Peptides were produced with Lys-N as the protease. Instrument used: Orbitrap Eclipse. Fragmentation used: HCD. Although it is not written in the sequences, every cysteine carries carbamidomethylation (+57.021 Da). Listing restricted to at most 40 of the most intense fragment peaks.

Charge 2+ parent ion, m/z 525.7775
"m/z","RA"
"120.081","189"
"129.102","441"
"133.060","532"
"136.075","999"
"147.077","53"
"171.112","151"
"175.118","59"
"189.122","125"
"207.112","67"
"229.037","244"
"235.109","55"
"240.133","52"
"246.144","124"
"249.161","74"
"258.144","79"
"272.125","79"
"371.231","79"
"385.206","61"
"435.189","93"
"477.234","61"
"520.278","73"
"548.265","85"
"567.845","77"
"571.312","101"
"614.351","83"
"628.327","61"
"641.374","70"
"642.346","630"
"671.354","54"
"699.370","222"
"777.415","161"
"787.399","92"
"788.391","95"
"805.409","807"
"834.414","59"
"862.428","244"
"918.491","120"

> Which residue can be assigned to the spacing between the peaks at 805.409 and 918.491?
Gap: 113.082 | Match: leucine or isoleucine (L/I) | Residue mass: 113.084

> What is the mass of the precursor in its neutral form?
Applying (m/z − 1.00728) × 2 yields 1049.540 Da.

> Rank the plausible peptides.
{"KEIAEAYLGG": "very strong, 99%"}

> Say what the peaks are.
136.075 Y immonium, 805.409 b7, 642.346 b6, 133.060 y2, 777.415 a7, 171.112 internal LG, 246.144 y3, 918.491 b8, 571.312 b5, 435.189 internal AEAY, 787.399 b7-H2O, 614.351 a6, 272.125 internal AEA, 258.144 b2, 371.231 b3, 207.112 internal AY-CO, 385.206 internal IAEA, 477.234 internal EAYL, 235.109 internal AY, 240.133 b2-H2O

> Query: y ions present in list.
y2 and y3.

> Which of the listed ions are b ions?
b2, b3, b5, b6, b7 and b8.